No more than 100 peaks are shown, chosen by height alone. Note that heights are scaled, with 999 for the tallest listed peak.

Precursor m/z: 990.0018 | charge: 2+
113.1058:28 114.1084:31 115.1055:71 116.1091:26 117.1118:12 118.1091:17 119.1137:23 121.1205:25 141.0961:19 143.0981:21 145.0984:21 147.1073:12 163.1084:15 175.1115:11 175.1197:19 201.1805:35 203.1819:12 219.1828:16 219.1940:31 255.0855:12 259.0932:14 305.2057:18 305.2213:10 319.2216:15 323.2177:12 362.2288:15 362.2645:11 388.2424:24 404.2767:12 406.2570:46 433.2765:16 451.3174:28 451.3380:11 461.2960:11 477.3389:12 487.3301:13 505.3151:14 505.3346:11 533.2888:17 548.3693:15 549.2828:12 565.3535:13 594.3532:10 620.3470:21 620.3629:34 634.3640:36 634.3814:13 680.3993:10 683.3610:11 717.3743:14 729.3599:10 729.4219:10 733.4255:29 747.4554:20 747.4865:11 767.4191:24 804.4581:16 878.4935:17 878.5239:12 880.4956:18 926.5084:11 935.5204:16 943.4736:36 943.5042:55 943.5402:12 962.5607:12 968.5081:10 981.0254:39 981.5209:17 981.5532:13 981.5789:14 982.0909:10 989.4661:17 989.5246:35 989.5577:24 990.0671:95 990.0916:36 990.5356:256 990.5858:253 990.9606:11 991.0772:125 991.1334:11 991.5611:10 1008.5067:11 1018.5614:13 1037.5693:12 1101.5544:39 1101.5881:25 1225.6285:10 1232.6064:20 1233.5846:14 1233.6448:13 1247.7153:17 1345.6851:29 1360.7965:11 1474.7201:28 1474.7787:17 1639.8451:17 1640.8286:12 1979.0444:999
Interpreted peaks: 175.12 y1; 943.47 y9; 1101.55 y11; 1232.61 y12; 1345.69 y13; 1474.72 y14; 406.26 b1; 505.33 b2; 634.36 b3; 747.46 b4; 878.49 b5; 935.52 b6; 729.36 y14-NH3 2+; 1018.56 b7-H2O; 477.34 a2; 981.03 prec-H2O 2+; 1979.04 prec; 113.11 tag reporter; 114.11 tag reporter; 115.11 tag reporter; 116.11 tag reporter; 117.11 tag reporter; 118.11 tag reporter; 119.11 tag reporter; 121.12 tag reporter; 981.52 prec-H2O 2+ isotope
Interpretation: [+304.2054]-TVELMGTPEAISAAER
Est. probability: 0.99
Other possibilities: -
Share of listed intensity explained: 46%
Bond coverage: 8 of 15
Neutral mass: 1977.989 Da
Stretches of unproven order: P8-E15

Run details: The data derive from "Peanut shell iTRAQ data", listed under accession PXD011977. This one is from Arachis hypogaea. Sample details: run type: fraction series; material: shell; extract: high-pH reversed-phase peptide fraction; itraq channels: mixed treatment conditions. The digest was prepared with trypsin. The instrument was TripleTOF 5600.